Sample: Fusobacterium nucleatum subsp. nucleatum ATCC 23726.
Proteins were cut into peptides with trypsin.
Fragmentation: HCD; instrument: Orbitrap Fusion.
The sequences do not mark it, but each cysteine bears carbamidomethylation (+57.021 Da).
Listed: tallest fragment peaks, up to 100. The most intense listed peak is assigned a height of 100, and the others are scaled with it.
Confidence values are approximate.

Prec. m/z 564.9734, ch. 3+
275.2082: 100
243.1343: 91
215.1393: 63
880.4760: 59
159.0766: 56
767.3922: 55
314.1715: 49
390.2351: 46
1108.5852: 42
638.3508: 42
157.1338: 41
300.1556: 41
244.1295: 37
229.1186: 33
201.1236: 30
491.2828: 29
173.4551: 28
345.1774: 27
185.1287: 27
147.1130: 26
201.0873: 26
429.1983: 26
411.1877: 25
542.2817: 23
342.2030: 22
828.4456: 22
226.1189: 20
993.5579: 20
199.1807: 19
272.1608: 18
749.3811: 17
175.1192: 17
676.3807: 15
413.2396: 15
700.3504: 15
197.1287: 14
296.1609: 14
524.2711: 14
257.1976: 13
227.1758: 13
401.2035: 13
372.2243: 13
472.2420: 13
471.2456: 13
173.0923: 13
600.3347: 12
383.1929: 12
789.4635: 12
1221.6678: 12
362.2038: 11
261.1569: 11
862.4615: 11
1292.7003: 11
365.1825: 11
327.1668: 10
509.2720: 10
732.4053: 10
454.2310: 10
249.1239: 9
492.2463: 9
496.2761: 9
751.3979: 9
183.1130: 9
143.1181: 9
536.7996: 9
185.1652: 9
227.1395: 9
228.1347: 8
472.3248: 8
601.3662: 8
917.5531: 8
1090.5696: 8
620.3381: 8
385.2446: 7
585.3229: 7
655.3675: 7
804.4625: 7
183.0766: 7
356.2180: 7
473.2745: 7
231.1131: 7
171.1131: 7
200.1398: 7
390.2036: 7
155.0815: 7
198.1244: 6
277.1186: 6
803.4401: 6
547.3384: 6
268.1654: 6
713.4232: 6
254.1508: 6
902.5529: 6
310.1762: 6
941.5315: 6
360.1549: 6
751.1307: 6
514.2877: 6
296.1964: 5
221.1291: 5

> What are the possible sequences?
SALEALDILEFTN(+0.98)KK 0.98

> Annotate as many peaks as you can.
y2 (275.2082), y7 (880.4760), b2 (159.0766), y6 (767.3922), internal ALE (314.1715), y3 (390.2351), y9 (1108.5852), y5 (638.3508), internal ALD (300.1556), y4 (491.2828), internal TN(+0.98)K (345.1774), y1 (147.1130), internal EALD (429.1983), internal LDI (342.2030), y8 (993.5579), b3 (272.1608), y6-H2O (749.3811), internal ALDI (413.2396), b7 (700.3504), internal ALE-H2O (296.1609), y2-H2O (257.1976), b4 (401.2035), y3-H2O (372.2243), b5 (472.2420), internal DILE (471.2456), b4-H2O (383.1929), y10 (1221.6678), y7-H2O (862.4615), y11 (1292.7003), internal TN(+0.98)K-H2O (327.1668), b5-H2O (454.2310), internal FTN(+0.98)K (492.2463), y9-H2O (1090.5696), y5-H2O (620.3381), b6 (585.3229), internal ILE (356.2180), y4-H2O (473.2745), internal LEF (390.2036), y14²⁺ (803.4401), b3-H2O (254.1508)

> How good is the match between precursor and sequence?
Error +0.1 ppm vs. calculated m/z 564.9733.

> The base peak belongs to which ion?
mz=275.2082; ion=y2; description=the last 2 residues (KK), charge 1+

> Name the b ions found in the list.
b2, b3, b4, b5, b6 and b7.